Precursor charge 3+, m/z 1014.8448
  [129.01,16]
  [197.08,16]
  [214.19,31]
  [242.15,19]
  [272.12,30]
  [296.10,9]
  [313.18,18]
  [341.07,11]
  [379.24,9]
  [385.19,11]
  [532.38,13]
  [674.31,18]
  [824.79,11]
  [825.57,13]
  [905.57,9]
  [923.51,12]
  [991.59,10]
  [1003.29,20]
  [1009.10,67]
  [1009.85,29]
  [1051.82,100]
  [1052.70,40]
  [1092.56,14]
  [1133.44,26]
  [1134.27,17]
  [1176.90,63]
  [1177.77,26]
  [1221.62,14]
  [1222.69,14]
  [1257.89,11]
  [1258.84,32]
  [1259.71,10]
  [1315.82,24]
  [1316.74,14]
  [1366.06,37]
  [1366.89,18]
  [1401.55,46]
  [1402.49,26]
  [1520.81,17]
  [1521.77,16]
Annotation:
y2 +PR: 272.12
y3 +I: 385.19
y4 +F: 532.38
y8: 991.59
y9 +T: 1092.56
y10 +E: 1221.62
y13 +GEL: 1520.81
y14 2+ +K: 824.79
y17 2+ +ENI: 1003.29
y18 2+ +P: 1051.82
y19 2+ +Y: 1133.44
y20 2+ +S: 1176.90
y21 2+ +Y: 1257.89
y23 2+ +TN: 1366.06
y24 2+ +A: 1401.55
b2 +QL: 242.15
b3 +A: 313.18
b3-NH3: 296.10
b6-NH3: 674.31
b8-H2O: 923.51
a2: 214.19
p-H2O 3+: 1009.10
y13 isotope: 1521.77
Peptide call: QLATNYSYPENIKGELETSQMLFIPR [confident, 99%]
Molecular formula: C136H212N34O43S
Error: -1.4 ppm
Intensity explained: 65%
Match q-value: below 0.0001
From protein: A-kinase anchor protein SPHKAP (Sphkap, Q6NSW3)
Location: 315-340
Neutral mass: 3041.513 Da
Residues whose order the peaks leave open: Q1-L2, T4-N5, E10-I12, G14-L16, S19-L22, P25-R26

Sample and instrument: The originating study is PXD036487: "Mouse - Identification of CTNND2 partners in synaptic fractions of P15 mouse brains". The sample was taken from Mus musculus. Experimental condition: strain: Swiss; material: brain synaptic membrane fraction; time: postnatal day 15. The protease here was trypsin. Instrument used: Orbitrap Fusion. Fragmentation used: HCD. Fragment m/z values are accurate only to about 0.5.